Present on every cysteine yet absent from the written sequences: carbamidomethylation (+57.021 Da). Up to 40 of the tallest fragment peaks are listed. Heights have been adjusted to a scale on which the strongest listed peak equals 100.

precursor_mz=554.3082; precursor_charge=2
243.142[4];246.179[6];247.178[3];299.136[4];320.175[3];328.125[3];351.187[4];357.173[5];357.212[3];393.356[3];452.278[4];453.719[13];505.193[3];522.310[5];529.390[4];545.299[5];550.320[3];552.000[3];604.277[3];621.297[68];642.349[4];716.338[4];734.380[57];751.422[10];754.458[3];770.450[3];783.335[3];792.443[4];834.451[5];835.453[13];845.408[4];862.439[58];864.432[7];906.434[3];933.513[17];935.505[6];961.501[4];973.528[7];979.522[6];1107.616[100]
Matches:
  RYSVDLQVK: 95%
Modified residues: none | Monoisotopic mass: 1106.6084 Da | Share of listed intensity explained: 72% | Precursor neutral mass: 1106.602 Da | Order not shown by the fragments: R1-Y2, S3-D5
Matched peaks: 246.179: y2 +VK | 320.175: b2 +RY | 621.297: b5 +SVD | 734.380: b6 +L | 862.439: b7 +Q | 961.501: b8 +V | 357.212: y3-NH3 | 933.513: y8-H2O | 604.277: b5-NH3 | 845.408: b7-NH3 | 545.299: precursor-H2O^2 | 1107.616: precursor | 357.173: int DLQ

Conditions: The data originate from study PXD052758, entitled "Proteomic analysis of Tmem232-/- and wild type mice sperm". Biological source: Mus musculus. Experimental condition: material: sperm from caudal epididymis; time: 8 weeks old; multiplexed genotypes: Tmem232 knockout and wild type. Digestion protease: trypsin. Spectra were acquired on timsTOF Pro. Where isotope peaks gave a fragment's charge, it was converted to its singly charged m/z.